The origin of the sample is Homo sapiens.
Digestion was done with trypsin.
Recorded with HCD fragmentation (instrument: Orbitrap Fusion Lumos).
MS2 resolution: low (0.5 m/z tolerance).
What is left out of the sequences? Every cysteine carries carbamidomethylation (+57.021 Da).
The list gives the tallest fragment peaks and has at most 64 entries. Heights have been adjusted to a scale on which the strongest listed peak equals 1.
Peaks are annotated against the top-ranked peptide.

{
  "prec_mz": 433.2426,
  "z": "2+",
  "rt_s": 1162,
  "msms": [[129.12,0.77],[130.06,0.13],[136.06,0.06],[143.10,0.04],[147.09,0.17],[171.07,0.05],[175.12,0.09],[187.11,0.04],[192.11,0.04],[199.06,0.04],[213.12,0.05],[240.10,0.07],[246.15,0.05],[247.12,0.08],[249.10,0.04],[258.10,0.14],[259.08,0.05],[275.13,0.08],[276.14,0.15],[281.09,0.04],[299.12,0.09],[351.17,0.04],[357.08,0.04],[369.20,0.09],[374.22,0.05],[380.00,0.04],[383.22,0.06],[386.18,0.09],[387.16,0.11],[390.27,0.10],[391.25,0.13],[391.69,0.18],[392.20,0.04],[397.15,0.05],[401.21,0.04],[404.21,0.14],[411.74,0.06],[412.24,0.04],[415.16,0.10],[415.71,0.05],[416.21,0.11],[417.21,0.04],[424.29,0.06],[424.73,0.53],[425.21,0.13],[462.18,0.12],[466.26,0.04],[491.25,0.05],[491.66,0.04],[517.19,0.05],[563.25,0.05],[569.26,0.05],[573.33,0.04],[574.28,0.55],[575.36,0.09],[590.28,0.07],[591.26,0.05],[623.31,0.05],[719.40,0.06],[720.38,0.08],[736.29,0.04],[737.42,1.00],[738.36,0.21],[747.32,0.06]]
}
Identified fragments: {"y(1)": 147.09, "y(2)": 276.14, "y(3)": 404.21, "y(4)": 517.19, "y(5)": 574.28, "y(6)": 737.42, "y(6)++": 369.20, "b(4)": 462.18, "b(5)": 590.28, "y(1)-H2O": 129.12, "y(2)-H2O": 258.10, "y(3)-H2O": 386.18, "y(3)-NH3": 387.16, "y(6)-NH3": 720.38, "b(2)-NH3": 275.13, "b(5)-NH3": 573.33, "imm Y": 136.06, "y(5) iso1": 575.36, "y(6) iso1": 738.36}
Sequences that fit:
- KYGIQEK	confident, 99%
Chemical formula: C39H64N10O12
Theoretical neutral mass: 864.4705 Da
Error: +0.1 ppm
Intensity explained: 55%
From protein: LINE-1 type transposase domain-containing protein 1 (L1TD1, Q5T7N2)
Residues: 329-335
Neutral mass: 864.471 Da
Stretches of unproven order: none